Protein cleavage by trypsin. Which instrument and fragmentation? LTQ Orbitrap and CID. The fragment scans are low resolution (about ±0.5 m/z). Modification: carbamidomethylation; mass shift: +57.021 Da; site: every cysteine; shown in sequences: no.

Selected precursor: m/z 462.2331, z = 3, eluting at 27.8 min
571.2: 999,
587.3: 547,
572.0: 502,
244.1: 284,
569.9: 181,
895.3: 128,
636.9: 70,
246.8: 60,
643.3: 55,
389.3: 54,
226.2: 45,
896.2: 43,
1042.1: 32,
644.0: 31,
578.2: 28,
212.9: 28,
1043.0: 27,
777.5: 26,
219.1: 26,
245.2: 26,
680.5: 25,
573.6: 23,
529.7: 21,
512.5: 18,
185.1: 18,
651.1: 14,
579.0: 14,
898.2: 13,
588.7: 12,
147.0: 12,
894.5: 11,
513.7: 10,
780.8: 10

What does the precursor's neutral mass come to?
By the relation M = (m/z − 1.00728) × 3, M is 1383.677 Da.

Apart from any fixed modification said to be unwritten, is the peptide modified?
No modification to report.

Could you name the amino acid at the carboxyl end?
Lysine, written K.

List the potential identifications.
1. VFDEYMLKDPK (prob. 99%)

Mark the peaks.
- a2, 219.1
- y2-H2O, 226.2
- y2, 244.1
- y9²⁺, 569.9
- b9²⁺, 571.2
- y10²⁺, 643.3
- y7, 894.5

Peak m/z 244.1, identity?
That's y2 at m/z 244.1, in other words the last 2 residues (PK), charge 1+.

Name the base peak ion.
At m/z 571.2 the ion is b9²⁺, which denotes the first 9 residues (VFDEYMLKD), charge 2+.

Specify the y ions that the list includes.
y2, y7, y9 and y10.